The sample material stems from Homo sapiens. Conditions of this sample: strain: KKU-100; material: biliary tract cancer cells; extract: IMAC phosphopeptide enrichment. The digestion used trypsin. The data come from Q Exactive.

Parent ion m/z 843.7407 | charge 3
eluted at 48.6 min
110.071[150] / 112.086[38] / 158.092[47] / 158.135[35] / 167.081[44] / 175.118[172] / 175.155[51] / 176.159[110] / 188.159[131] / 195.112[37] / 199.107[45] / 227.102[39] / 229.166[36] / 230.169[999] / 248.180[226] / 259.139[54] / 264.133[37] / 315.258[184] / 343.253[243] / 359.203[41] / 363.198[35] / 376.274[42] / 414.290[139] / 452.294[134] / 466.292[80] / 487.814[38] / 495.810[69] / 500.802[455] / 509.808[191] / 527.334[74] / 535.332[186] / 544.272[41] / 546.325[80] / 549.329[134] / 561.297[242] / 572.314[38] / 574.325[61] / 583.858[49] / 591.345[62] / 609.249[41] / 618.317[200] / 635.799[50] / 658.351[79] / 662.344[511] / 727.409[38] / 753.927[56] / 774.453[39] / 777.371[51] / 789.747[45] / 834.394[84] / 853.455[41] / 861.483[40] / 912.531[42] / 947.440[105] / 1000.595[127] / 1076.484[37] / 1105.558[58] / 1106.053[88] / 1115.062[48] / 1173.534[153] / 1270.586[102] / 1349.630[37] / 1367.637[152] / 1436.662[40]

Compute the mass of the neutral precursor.
By the relation M = (m/z − 1.00728) × 3, M is 2528.200 Da.

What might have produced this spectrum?
(+229.16)-IAC(+57.02)K(+229.16)S(+79.97)PPPESM(+15.99)DTPTSTR [good, 95%]

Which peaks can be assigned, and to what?
imm. R-17 = 112.09, y1-17 = 158.09, y1 = 175.12, intact tag = 230.17, y2-17 = 259.14, a1 = 315.26, b1 = 343.25, y3 = 363.20, b2 = 414.29, b4(2+) = 466.29, b5-98(2+) = 500.80, y5-17 = 544.27, a3 = 546.33, b6-98(2+) = 549.33, y5 = 561.30, b3 = 574.33, y6 = 662.34, y7 = 777.37, y9-64 = 947.44, b5-98 = 1000.60, y10-64 = 1076.48, y11-64 = 1173.53, y12-64 = 1270.59, y13-64 = 1367.64

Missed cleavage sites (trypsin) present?
Yes; the enzyme missed 1, after K4.

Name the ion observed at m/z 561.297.
The peak at m/z 561.297 is assigned to y5, which represents the last 5 residues (PTSTR), charge 1+.

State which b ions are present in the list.
b1, b2, b3 and b4.